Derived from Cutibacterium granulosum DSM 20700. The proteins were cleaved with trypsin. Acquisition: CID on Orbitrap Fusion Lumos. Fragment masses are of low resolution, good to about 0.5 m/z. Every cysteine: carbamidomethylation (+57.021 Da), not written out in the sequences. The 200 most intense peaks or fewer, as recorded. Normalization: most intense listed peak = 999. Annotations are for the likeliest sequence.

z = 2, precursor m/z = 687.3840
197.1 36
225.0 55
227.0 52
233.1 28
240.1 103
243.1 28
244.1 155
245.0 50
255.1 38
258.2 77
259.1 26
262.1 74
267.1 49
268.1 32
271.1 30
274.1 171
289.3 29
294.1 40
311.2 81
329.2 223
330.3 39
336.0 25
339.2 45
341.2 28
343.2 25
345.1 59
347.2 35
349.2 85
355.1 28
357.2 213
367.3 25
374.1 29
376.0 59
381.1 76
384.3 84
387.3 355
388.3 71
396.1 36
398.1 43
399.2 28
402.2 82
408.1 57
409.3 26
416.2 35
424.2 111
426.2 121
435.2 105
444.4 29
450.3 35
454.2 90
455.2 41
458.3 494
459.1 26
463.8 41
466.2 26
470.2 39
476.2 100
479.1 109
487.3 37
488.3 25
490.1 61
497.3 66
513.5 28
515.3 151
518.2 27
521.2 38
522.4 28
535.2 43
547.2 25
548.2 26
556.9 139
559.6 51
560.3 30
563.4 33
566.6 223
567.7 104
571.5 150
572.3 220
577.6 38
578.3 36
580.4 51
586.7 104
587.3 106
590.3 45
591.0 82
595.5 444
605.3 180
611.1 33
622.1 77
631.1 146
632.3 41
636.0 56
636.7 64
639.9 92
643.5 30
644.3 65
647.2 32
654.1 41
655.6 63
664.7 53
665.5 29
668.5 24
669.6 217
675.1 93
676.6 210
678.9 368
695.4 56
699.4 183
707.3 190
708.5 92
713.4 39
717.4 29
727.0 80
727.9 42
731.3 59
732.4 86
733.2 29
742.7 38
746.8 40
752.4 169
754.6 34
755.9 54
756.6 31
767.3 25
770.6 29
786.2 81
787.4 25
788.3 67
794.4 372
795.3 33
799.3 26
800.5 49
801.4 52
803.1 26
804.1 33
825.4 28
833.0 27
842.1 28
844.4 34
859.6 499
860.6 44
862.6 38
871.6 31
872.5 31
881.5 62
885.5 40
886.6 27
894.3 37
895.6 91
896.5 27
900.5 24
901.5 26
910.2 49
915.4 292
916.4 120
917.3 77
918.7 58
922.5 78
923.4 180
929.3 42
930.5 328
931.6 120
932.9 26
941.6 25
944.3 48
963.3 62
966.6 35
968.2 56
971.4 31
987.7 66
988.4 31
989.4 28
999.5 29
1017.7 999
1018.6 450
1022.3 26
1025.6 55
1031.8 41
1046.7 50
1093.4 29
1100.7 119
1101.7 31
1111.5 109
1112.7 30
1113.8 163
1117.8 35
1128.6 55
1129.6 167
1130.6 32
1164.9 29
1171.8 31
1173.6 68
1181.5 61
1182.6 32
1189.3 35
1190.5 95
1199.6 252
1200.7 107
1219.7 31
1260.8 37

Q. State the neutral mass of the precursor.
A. 1372.753 Da; that is (m/z − 1.00728) times 2.

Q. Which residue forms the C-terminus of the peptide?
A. The residue is arginine (R).

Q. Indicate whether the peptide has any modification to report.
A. No modifications to list.

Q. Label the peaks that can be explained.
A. 1017.7 -> y9 | 859.6 -> y7 | 458.3 -> y4 | 1018.6 -> y9 isotope | 678.9 -> precursor-H2O++ | 387.3 -> y3 | 930.5 -> y8 | 1199.6 -> b12 | 329.2 -> a4 | 357.2 -> b4 | 699.4 -> y6 | 274.1 -> y2 | 515.3 -> b6 | 571.5 -> y5 | 631.1 -> y12++ | 426.2 -> b5-H2O | 931.6 -> y8 isotope | 1100.7 -> b11 | 1200.7 -> b12 isotope | 587.3 -> y11++ | 240.1 -> b3-H2O | 258.2 -> b3 | 388.3 -> y3 isotope | 497.3 -> b6-H2O | 339.2 -> b4-H2O | 860.6 -> y7 isotope | 416.2 -> a5 | 1101.7 -> b11 isotope | 459.1 -> y4 isotope

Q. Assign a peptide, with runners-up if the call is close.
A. LSGVSACQIALVR
Assignment confidence: 99%
Alternatives: nothing close

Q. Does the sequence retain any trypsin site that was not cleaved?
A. None present.

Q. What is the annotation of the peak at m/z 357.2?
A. The identity of the m/z 357.2 peak is b4: the first 4 residues (LSGV), charge 1+.

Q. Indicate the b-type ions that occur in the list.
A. b3, b4, b6, b11 and b12.